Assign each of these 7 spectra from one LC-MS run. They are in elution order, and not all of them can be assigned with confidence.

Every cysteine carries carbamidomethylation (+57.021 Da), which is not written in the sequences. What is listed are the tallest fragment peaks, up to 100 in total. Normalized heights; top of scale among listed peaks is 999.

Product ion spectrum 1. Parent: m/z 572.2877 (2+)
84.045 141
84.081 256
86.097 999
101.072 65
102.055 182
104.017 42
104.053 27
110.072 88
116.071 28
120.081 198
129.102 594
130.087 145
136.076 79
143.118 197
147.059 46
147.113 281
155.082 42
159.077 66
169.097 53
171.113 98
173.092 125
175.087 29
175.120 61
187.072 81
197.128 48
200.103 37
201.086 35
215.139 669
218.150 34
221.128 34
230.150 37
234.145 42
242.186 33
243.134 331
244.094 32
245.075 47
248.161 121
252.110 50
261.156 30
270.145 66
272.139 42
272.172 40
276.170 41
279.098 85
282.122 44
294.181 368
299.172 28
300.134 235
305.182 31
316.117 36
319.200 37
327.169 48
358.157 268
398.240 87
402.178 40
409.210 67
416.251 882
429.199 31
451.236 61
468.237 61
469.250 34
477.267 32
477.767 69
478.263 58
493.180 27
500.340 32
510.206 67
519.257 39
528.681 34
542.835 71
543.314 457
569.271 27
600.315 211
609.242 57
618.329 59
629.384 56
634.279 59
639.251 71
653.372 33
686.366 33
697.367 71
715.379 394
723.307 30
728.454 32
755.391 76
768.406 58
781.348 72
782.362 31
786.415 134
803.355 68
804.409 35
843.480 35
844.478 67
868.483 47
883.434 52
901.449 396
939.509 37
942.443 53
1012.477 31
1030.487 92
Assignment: LEDAPW[Oxidation]PATK - fair, 75%
Fragment annotation: 147.113 y1 +K | 248.161 y2 +T | 319.200 y3 +A | 416.251 y4 +P | 618.329 y5 +W[Oxidation] | 715.379 y6 +P | 786.415 y7 +A | 901.449 y8 +D | 1030.487 y9 +E | 243.134 b2 +LE | 429.199 b4 +DA | 129.102 y1-H2O | 130.087 y1-NH3 | 230.150 y2-H2O | 398.240 y4-H2O | 600.315 y5-H2O | 697.367 y6-H2O | 768.406 y7-H2O | 883.434 y8-H2O | 1012.477 y9-H2O | 215.139 a2 | 155.082 AT-H2O internal | 159.077 DA-CO internal | 169.097 AP internal | 173.092 AT internal | 187.072 DA internal | 245.075 ED internal | 270.145 PAT internal | 272.139 PW[Oxidation]-CO internal | 300.134 PW[Oxidation] internal | 316.117 EDA internal | 569.271 PW[Oxidation]PAT internal | 84.045 imm. E-H2O | 84.081 imm. K-NH3 | 86.097 imm. L/I | 102.055 imm. E

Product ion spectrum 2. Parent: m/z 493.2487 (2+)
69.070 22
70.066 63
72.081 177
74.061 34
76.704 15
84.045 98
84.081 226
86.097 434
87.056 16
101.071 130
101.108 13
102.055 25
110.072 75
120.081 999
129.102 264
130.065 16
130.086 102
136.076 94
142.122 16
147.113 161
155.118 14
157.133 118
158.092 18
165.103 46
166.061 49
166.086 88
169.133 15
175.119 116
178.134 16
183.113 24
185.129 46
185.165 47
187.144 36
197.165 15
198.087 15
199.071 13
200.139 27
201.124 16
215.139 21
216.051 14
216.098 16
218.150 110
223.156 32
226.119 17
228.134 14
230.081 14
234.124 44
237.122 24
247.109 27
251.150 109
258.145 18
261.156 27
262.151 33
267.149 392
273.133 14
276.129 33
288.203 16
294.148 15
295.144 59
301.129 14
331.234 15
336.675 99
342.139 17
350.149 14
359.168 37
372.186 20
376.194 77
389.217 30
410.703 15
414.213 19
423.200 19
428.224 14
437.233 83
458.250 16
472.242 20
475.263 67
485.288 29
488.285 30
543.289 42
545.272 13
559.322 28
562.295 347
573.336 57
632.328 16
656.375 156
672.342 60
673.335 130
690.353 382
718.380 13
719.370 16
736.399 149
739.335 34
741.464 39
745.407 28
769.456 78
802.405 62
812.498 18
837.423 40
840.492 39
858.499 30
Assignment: FFQSVNSR picked at isotope +1 - firm, 99%
PTMs: none; Share of listed intensity explained: 45%; From protein: Zinc-ribbon domain-containing protein (PBR_1322, D8DWR6); Protein positions: 294-301
Fragment annotation: 175.119 y1 +R | 262.151 y2 +S | 376.194 y3 +N | 475.263 y4 +V | 562.295 y5 +S | 690.353 y6 +Q | 837.423 y7 +F | 295.144 b2 +FF | 423.200 b3 +Q | 158.092 y1-NH3 | 359.168 y3-NH3 | 545.272 y5-NH3 | 672.342 y6-H2O | 336.675 y6-H2O²⁺ | 410.703 y7-NH3²⁺ | 267.149 a2 | 198.087 QS-H2O internal | 216.098 QS internal | 72.081 imm. V | 84.045 imm. Q-NH3 | 87.056 imm. N | 101.071 imm. Q | 120.081 imm. F

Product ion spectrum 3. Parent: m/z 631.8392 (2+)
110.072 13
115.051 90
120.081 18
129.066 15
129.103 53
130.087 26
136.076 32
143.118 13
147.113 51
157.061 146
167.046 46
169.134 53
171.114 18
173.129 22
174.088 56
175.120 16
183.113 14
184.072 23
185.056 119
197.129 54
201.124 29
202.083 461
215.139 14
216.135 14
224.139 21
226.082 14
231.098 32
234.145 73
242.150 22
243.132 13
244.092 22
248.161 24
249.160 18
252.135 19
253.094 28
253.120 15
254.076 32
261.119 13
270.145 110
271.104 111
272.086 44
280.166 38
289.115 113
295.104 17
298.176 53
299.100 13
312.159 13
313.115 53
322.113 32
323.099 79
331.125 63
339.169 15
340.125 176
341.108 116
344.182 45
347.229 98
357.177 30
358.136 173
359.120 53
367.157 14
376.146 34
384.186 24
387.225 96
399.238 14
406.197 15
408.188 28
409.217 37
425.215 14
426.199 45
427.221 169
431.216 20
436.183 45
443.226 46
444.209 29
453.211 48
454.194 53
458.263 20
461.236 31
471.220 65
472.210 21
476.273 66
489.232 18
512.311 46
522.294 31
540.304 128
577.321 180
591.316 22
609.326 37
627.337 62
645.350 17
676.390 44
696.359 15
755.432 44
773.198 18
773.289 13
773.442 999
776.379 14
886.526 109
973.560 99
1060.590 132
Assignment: SNSSLPVTELSK picked at isotope +1 - firm, 99%
PTMs: none; Share of listed intensity explained: 68%; From protein: Putative tetratricopeptide repeat domain protein (PBR_2360, D8DU85); Protein positions: 32-43
Fragment annotation: 147.113 y1 +K | 234.145 y2 +S | 347.229 y3 +L | 476.273 y4 +E | 577.321 y5 +T | 676.390 y6 +V | 773.442 y7 +P | 387.225 y7²⁺ | 886.526 y8 +L | 973.560 y9 +S | 1060.590 y10 +S | 202.083 b2 +SN | 289.115 b3 +S | 376.146 b4 +S | 489.232 b5 +L | 129.103 y1-H2O | 130.087 y1-NH3 | 216.135 y2-H2O | 458.263 y4-H2O | 755.432 y7-H2O | 184.072 b2-H2O | 185.056 b2-NH3 | 271.104 b3-H2O | 272.086 b3-NH3 | 358.136 b4-H2O | 359.120 b4-NH3 | 471.220 b5-H2O | 472.210 b5-NH3 | 174.088 a2 | 261.119 a3 | 461.236 a5 | 169.134 PV-CO internal | 173.129 SL-CO internal | 183.113 SL-H2O internal | 197.129 PV internal | 201.124 SL internal | 231.098 TE internal | 280.166 SLP-H2O internal | 298.176 SLP internal | 344.182 TEL internal | 427.221 PVTE internal | 431.216 TELS internal | 540.304 PVTEL internal | 627.337 PVTELS internal

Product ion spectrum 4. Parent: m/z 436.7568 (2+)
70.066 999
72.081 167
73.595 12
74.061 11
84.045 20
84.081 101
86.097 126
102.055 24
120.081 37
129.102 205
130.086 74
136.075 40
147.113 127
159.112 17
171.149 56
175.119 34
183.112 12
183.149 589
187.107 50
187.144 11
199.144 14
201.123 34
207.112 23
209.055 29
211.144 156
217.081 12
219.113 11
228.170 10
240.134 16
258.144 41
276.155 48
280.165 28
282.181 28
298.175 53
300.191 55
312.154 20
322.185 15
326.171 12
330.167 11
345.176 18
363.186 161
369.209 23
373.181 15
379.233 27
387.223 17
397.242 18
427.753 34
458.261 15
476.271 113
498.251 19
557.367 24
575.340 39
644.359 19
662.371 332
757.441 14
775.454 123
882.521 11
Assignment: PLSVLSEK - firm, 99%
PTMs: none; Precursor error: -2.8 ppm; Share of listed intensity explained: 90%; From protein: Outer membrane protein (PBR_0332, D8DXY3); Protein positions: 443-450; Termini: one end was not made by the enzyme
Fragment annotation: 147.113 y1 +K | 276.155 y2 +E | 363.186 y3 +S | 476.271 y4 +L | 575.340 y5 +V | 662.371 y6 +S | 775.454 y7 +L | 211.144 b2 +PL | 298.175 b3 +S | 397.242 b4 +V | 129.102 y1-H2O | 130.086 y1-NH3 | 258.144 y2-H2O | 345.176 y3-H2O | 458.261 y4-H2O | 644.359 y6-H2O | 757.441 y7-H2O | 280.165 b3-H2O | 379.233 b4-H2O | 183.149 a2 | 427.753 parent-H2O²⁺ | 159.112 SV-CO internal | 183.112 LS-H2O internal | 187.107 SV internal | 201.123 LS internal | 217.081 SE internal | 282.181 LSV-H2O internal | 300.191 LSV internal | 312.154 LSE-H2O internal | 330.167 LSE internal | 387.223 SVLS internal | 70.066 imm. P | 72.081 imm. V | 84.045 imm. E-H2O | 84.081 imm. K-NH3 | 86.097 imm. L/I | 102.055 imm. E

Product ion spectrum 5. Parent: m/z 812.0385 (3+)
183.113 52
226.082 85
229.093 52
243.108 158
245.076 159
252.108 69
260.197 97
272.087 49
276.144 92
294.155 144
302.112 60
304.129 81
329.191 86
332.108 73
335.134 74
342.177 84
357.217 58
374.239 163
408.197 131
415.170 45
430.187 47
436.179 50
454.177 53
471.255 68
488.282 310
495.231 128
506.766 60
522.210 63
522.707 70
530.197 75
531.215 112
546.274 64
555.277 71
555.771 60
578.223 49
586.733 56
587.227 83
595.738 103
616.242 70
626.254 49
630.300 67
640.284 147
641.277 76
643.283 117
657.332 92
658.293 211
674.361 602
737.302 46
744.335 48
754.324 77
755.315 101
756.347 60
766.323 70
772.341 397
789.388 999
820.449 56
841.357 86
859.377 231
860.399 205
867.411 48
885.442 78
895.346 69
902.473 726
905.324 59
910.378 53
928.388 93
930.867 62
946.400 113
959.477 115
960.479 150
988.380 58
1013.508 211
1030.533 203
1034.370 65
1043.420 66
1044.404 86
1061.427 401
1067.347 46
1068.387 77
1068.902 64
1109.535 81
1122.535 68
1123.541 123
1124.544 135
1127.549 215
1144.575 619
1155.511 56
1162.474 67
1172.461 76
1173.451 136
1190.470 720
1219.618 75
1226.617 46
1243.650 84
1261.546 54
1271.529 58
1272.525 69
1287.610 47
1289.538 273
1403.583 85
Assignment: GVHNSYNSSDEVNQLDWNNLK picked at isotope +1 - firm, 99%
PTMs: none; Share of listed intensity explained: 76%; From protein: Pullulanase, type I (pulA, D8DXY8); Protein positions: 491-511
Fragment annotation: 260.197 y2 +LK | 374.239 y3 +N | 488.282 y4 +N | 674.361 y5 +W | 789.388 y6 +D | 902.473 y7 +L | 1030.533 y8 +Q | 1144.575 y9 +N | 1243.650 y10 +V | 294.155 b3 +GVH | 408.197 b4 +N | 495.231 b5 +S | 658.293 b6 +Y | 772.341 b7 +N | 430.187 b8²⁺ +S | 946.400 b9 +S | 1061.427 b10 +D | 531.215 b10²⁺ | 1190.470 b11 +E | 595.738 b11²⁺ | 1289.538 b12 +V | 1403.583 b13 +N | 766.323 b14²⁺ +Q | 357.217 y3-NH3 | 471.255 y4-NH3 | 657.332 y5-NH3 | 885.442 y7-NH3 | 1013.508 y8-NH3 | 506.766 y8-H2O²⁺ | 1127.549 y9-NH3 | 1226.617 y10-NH3 | 276.144 b3-H2O | 640.284 b6-H2O | 754.324 b7-H2O | 755.315 b7-NH3 | 841.357 b8-H2O | 928.388 b9-H2O | 1043.420 b10-H2O | 1044.404 b10-NH3 | 522.210 b10-H2O²⁺ | 522.707 b10-NH3²⁺ | 1172.461 b11-H2O | 1173.451 b11-NH3 | 586.733 b11-H2O²⁺ | 587.227 b11-NH3²⁺ | 1271.529 b12-H2O | 630.300 a6 | 1162.474 a11 | 1261.546 a12 | 229.093 NN internal | 243.108 NQ internal | 245.076 DE internal | 252.108 HN internal | 302.112 DW internal | 332.108 SDE internal | 342.177 VNQ internal | 415.170 WNN internal | 530.197 DWNN internal | 1272.525 b12-H2O isotope

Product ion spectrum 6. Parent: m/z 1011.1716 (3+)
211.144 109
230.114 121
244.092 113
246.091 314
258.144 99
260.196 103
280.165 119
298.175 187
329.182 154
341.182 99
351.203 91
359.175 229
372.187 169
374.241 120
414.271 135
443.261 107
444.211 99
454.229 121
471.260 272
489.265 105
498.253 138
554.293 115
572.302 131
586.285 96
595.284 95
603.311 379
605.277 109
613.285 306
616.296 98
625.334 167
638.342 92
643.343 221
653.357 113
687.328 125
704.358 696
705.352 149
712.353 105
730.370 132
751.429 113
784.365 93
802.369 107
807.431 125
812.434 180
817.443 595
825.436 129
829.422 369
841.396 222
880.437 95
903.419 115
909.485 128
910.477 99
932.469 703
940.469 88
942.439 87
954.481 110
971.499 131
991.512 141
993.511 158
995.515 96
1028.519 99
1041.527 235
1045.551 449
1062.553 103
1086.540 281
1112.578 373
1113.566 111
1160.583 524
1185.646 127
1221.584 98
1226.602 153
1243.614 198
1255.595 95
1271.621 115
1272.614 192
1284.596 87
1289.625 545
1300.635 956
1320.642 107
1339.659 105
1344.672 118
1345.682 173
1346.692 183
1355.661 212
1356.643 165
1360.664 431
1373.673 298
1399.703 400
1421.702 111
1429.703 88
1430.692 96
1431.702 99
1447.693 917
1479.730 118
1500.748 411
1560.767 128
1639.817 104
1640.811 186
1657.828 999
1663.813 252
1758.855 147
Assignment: TGVNVTASIQDWTPISAEDLDLTNDNIK picked at isotope +1 - firm, 99%
PTMs: none; Share of listed intensity explained: 63%; From protein: Putative lipoprotein (PBR_0387, D8DV15); Protein positions: 361-388
Fragment annotation: 260.196 y2 +IK | 374.241 y3 +N | 489.265 y4 +D | 603.311 y5 +N | 704.358 y6 +T | 817.443 y7 +L | 932.469 y8 +D | 1045.551 y9 +L | 1160.583 y10 +D | 1289.625 y11 +E | 1360.664 y12 +A | 1447.693 y13 +S | 1560.767 y14 +I | 1657.828 y15 +P | 829.422 y15²⁺ | 1758.855 y16 +T | 258.144 b3 +TGV | 372.187 b4 +N | 471.260 b5 +V | 572.302 b6 +T | 643.343 b7 +A | 730.370 b8 +S | 971.499 b10 +IQ | 1086.540 b11 +D | 1272.614 b12 +W | 1373.673 b13 +T | 586.285 y5-NH3 | 687.328 y6-NH3 | 1028.519 y9-NH3 | 1271.621 y11-H2O | 1429.703 y13-H2O | 1639.817 y15-H2O | 1640.811 y15-NH3 | 1221.584 y22-NH3²⁺ | 454.229 b5-NH3 | 554.293 b6-H2O | 625.334 b7-H2O | 712.353 b8-H2O | 825.436 b9-H2O | 954.481 b10-NH3 | 1255.595 b12-NH3 | 1355.661 b13-H2O | 1356.643 b13-NH3 | 443.261 a5 | 1345.682 a13 | 211.144 PI internal | 244.092 QD internal | 280.165 PIS-H2O internal | 298.175 PIS internal | 329.182 SIQ internal | 444.211 SIQD internal | 498.253 PISAE internal | 613.285 PISAED internal | 1346.692 a13 isotope

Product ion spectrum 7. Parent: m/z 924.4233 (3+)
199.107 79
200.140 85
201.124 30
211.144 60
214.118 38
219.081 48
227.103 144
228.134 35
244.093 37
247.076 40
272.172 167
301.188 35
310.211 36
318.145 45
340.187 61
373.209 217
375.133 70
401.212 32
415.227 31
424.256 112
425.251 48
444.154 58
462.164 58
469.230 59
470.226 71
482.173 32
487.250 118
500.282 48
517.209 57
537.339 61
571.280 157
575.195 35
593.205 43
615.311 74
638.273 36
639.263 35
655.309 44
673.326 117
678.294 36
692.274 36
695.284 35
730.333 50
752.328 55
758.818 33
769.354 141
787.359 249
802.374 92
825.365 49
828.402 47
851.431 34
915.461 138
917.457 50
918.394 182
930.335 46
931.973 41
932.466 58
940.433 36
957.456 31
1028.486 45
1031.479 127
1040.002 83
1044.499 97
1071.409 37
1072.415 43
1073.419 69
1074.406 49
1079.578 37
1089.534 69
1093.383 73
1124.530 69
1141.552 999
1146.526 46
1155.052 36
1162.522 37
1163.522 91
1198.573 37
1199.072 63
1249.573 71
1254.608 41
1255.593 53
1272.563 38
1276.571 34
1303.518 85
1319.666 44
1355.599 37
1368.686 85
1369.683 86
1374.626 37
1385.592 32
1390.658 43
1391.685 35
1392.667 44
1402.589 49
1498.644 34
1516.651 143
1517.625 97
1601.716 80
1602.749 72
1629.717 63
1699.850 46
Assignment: QVTIEDAAEADETFSMLMGDDVEPR picked at isotope +2 - good, 90%
PTMs: none; Share of listed intensity explained: 24%; From protein: DNA gyrase subunit B (gyrB, D8DUA6); Protein positions: 619-643
Fragment annotation: 272.172 y2 +PR | 401.212 y3 +E | 500.282 y4 +V | 615.311 y5 +D | 730.333 y6 +D | 787.359 y7 +G | 918.394 y8 +M | 1031.479 y9 +L | 1162.522 y10 +M | 1249.573 y11 +S | 228.134 b2 +QV | 828.402 b8 | 957.456 b9 +E | 1028.486 b10 +A | 1272.563 b12 +DE | 769.354 y7-H2O | 424.256 b4-H2O | 940.433 b9-NH3 | 1355.599 b13-H2O | 200.140 a2 | 301.188 a3 | 1163.522 y10 isotope

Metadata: This sample is of Segatella baroniae B14 origin. Conditions of this sample: strain: B14; material: cells; medium: M2-B. Protease for the digest: trypsin. Acquired on Q Exactive HF with HCD.